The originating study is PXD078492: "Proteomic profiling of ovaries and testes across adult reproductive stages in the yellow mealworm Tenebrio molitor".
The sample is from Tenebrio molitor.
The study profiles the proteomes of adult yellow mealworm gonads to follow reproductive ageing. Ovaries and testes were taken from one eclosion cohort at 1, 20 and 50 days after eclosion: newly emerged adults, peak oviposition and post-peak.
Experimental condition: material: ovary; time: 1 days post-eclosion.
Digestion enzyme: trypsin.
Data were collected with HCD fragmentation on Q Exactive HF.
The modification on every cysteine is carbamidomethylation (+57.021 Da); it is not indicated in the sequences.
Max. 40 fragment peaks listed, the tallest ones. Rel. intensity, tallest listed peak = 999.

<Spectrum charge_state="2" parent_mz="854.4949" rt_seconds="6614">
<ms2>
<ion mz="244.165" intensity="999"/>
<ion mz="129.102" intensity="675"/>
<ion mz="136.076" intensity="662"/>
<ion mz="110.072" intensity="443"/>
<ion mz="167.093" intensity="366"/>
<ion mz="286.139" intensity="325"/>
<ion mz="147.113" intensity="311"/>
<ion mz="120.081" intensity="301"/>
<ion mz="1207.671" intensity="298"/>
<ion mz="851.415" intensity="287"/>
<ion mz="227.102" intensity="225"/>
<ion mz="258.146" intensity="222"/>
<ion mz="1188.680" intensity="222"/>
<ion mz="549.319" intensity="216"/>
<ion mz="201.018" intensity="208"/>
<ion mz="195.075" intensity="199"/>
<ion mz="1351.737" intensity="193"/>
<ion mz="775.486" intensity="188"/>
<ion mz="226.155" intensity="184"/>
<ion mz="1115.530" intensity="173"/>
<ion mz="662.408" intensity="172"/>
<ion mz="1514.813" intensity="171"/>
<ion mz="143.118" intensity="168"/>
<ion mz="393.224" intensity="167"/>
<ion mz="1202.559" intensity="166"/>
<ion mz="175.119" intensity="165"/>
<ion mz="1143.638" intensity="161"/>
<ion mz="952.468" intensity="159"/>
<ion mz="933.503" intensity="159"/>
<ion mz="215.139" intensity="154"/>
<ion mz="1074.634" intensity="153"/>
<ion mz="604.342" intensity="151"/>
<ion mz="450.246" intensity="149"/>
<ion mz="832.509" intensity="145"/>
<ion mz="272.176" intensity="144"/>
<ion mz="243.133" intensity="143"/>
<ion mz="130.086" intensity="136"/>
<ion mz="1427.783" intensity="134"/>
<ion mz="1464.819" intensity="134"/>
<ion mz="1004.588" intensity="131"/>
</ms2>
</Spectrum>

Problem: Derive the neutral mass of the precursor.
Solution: A neutral mass of 1706.975 Da follows from (m/z − 1.00728) × 2.

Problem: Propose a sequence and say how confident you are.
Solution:
1. GVVHGVLLGLENYIPK (confidence 0.99)

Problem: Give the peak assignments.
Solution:
y1 +K 147.113
y2 +P 244.165
y8 933.503
b4 393.224
b5 +G 450.246
b6 +V 549.319
b7 +L 662.408
b8 +L 775.486
b9 +G 832.509
b11 +LE 1074.634
b12 +N 1188.680
b13 +Y 1351.737
b14 +I 1464.819
y1-NH3 130.086
y2-H2O 226.155
a2 129.102
int LE-CO 215.139
int LE 243.133
imm(H) 110.072
imm(Y) 136.076

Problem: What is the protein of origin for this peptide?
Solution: Uncharacterized protein (GEV33_009650, A0A8J6LH52), residues 543 to 558.